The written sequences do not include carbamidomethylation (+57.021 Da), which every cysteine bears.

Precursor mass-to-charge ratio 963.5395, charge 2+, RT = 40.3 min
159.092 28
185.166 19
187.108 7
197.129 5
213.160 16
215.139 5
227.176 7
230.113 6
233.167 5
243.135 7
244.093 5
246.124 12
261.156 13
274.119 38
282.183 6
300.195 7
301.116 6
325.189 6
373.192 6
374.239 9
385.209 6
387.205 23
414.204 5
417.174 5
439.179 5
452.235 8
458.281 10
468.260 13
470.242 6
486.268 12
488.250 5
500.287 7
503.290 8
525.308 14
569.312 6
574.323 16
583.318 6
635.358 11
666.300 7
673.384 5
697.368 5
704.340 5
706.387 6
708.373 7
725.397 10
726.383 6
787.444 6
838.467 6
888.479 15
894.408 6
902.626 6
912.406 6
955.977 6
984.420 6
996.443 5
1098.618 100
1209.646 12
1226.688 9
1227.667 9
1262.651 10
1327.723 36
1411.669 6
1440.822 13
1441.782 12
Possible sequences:
- LVSWLTQPLTNVAEINK - 99%
Precursor error: +1.2 ppm
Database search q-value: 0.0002
What each peak is: 1098.618 [y10]; 274.119 [internal-SW]; 1327.723 [y12]; 159.092 [imm. W]; 387.205 [internal-SWL]; 185.166 [a2]; 213.160 [b2]; 574.323 [y5]; 888.479 [y8]; 525.308 [internal-PLTNV]; 261.156 [y2]; 468.260 [b4-18]; 1440.822 [y13]; 486.268 [b4]; 246.124 [internal-SW-28]; 1209.646 [y11-17]; 1226.688 [y11]; 374.239 [y3]; 503.290 [y4]; 300.195 [b3]; 187.108 [internal-VS]; 243.135 [internal-EI]; 787.444 [y7]; 230.113 [internal-TQ]; 282.183 [b3-18]; 488.250 [internal-SWLT]; 197.129 [internal-LT-18]; 215.139 [internal-LT]; 673.384 [y6]

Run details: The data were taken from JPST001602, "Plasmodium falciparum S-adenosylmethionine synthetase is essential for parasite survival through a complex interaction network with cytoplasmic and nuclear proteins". Conditions of this sample: organism: Plasmodium falciparum; strain: NF54; extract: streptavidin pull-down of biotinylated proteins; method: nanoLC-MS/MS Orbitrap Exploris 480 DDA positive mode. Protease for the digest: trypsin. Precursor fragmentation: HCD.